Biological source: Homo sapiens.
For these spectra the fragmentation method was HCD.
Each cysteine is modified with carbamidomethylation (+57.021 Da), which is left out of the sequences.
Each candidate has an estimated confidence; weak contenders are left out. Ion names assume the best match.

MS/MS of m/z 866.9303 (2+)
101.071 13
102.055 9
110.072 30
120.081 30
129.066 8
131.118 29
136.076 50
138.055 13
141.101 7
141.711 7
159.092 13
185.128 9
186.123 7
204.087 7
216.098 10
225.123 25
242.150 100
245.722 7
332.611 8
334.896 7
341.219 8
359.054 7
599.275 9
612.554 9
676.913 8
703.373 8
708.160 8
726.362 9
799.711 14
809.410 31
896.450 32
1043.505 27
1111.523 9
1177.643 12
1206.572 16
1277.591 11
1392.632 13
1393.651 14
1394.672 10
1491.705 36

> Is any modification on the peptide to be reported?
No, none.

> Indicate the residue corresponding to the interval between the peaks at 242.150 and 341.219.
Subtraction gives 99.069, which matches the residue mass of valine (V) (99.068).

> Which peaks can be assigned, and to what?
101.07 Imm-Q; 110.07 Imm-H; 120.08 Imm-F; 136.08 Imm-Y; 216.10 int(SQ); 225.12 b(2)-NH3+; 242.15 b(2)+; 341.22 b(3)+; 599.28 y(5)+; 809.41 y(7)+; 896.45 y(8)+; 1043.51 y(9)+; 1206.57 y(10)+; 1277.59 y(11)+; 1392.63 y(12)+; 1491.71 y(13)+

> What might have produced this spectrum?
IQVDAYFSPIHSQLD (high, 99%)

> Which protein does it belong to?
Adenylosuccinate lyase (ADSL, P30566), residues 427 to 441.

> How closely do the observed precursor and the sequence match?
Computed m/z 866.9307, giving -0.4 ppm error.

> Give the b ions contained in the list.
b2 and b3.